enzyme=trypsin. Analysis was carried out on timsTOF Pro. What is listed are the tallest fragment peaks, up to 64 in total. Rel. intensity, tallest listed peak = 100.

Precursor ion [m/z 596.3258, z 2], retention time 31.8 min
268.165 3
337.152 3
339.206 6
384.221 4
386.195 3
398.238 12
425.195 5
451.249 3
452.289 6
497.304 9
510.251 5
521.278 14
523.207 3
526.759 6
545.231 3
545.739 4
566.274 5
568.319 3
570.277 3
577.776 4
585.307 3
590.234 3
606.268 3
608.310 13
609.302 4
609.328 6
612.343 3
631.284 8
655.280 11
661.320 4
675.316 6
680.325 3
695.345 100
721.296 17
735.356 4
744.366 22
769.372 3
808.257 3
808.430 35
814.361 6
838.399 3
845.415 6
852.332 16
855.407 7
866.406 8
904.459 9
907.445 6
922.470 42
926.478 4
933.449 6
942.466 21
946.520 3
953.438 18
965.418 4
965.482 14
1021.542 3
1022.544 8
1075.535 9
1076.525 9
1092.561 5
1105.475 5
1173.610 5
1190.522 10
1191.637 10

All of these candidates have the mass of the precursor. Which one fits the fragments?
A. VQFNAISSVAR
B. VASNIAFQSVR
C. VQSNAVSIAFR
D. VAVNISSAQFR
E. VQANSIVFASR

D, which is VAVNISSAQFR. b and y ions with a match: 1 for A, 2 for B, 1 for C, 9 for D and 1 for E.

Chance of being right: 99%
Fragment matches:
- 521.278: y4
- 608.310: y5
- 695.345: y6
- 808.430: y7
- 922.470: y8
- 1021.542: y9
- 1092.561: y10
- 384.221: b4
- 497.304: b5
- 904.459: y8-H2O
- 1075.535: y10-NH3
- 1191.637: prec
- 398.238: int AVNI